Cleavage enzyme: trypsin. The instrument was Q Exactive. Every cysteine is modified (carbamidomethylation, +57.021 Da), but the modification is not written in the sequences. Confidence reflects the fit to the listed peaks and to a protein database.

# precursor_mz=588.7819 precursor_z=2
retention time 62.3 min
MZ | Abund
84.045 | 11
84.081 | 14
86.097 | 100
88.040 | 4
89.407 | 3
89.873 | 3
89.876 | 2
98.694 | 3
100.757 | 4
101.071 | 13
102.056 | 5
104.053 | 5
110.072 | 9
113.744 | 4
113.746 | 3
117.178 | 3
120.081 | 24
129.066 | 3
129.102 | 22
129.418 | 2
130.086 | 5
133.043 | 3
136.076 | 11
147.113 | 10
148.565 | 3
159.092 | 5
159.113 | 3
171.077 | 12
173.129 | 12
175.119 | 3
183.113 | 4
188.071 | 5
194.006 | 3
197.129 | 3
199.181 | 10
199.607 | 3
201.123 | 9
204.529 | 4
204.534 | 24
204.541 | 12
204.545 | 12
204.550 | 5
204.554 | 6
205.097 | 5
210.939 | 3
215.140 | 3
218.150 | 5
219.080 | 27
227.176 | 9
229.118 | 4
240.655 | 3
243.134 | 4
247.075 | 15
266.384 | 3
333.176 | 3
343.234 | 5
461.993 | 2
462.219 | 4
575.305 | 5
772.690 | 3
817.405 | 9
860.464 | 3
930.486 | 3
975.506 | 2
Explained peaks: y(1) 147.11, y(2) 218.15, y(3) 333.18, y(4) 462.22, y(5) 575.31, y(7) 817.41, y(8) 930.49, b(2) 247.08, y(1)-H2O 129.10, y(1)-NH3 130.09, y(2)-NH3 201.12, a(1) 88.04, a(2) 219.08, immonium E-H2O 84.05, immonium K-NH3 84.08, immonium L/I 86.10, immonium Q 101.07, immonium E 102.06, immonium M 104.05
Best hit: DMINQLEDAK
P(correct): 0.99
Formula: C48H81N13O19S
Error: +0.0 ppm
Explained intensity: 51%
Neutral mass: 1175.549 Da
Order not fixed by the main ion series: D1-M2, N4-Q5